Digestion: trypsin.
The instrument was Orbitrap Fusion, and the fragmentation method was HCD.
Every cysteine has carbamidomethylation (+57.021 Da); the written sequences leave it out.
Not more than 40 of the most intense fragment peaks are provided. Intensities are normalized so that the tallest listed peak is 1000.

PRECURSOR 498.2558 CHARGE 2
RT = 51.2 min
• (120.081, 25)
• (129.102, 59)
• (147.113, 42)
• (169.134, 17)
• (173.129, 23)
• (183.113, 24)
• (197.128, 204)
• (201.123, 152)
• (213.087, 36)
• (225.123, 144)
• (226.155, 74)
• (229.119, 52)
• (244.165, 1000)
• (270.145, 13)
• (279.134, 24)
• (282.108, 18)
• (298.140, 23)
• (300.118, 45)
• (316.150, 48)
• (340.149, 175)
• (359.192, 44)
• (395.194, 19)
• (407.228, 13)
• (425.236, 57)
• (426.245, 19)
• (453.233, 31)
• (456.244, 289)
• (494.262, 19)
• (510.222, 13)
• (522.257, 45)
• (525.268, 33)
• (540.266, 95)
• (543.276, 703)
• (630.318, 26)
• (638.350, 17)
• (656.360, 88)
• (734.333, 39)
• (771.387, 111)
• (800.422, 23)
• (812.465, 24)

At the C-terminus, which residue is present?
Lysine, symbol K.

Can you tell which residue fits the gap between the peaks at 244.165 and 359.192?
Here the gap is 115.027, a match for aspartate (D) with its residue mass of 115.027.

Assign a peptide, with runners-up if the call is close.
[Gln->pyro-Glu]-QLDLSPDPK, 0.99

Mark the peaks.
y2	244.17
y5	543.28
y4	456.24
a2	197.13
b3	340.15
int. LS	201.12
b2	225.12
y7	771.39
b5	540.27
y6	656.36
y2-H2O	226.16
y1-H2O	129.10
a4	425.24
int. LD	229.12
int. DLS	316.15
b5-H2O	522.26
int. SPD	300.12
y3	359.19
y1	147.11
b7-H2O	734.33
int. PD	213.09
y5-H2O	525.27
b4	453.23
int. LS-H2O	183.11
int. LS-CO	173.13
int. DLS-H2O	298.14
int. SPD-H2O	282.11
y6-H2O	638.35

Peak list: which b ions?
b2, b3, b4 and b5.